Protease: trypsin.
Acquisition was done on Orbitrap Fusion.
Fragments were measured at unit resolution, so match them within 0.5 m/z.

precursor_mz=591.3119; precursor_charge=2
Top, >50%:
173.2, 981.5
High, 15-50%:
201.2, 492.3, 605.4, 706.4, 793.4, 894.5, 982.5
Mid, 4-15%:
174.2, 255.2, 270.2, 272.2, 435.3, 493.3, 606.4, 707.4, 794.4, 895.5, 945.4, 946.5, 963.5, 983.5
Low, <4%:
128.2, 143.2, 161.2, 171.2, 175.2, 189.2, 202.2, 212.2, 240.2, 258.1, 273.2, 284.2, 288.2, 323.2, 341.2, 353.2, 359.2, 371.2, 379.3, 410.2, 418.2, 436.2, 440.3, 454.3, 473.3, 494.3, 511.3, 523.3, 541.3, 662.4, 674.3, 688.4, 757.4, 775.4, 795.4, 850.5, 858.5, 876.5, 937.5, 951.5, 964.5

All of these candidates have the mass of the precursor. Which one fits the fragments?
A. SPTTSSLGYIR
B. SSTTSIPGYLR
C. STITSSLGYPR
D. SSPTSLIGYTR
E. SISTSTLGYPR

The answer is E. Matched b and y ions per candidate: 5 for A, 5 for B, 7 for C, 2 for D and 12 for E.

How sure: 99%
Peak annotations:
173.2 a2
201.2 b2
255.2 y2-17
270.2 b3-18
272.2 y2
288.2 b3
371.2 b4-18
418.2 y3-17
435.3 y3
436.2 y3 iso1
492.3 y4
493.3 y4 iso1
605.4 y5
606.4 y5 iso1
706.4 y6
707.4 y6 iso1
793.4 y7
794.4 y7 iso1
894.5 y8
895.5 y8 iso1
963.5 y9-18
981.5 y9
982.5 y9 iso1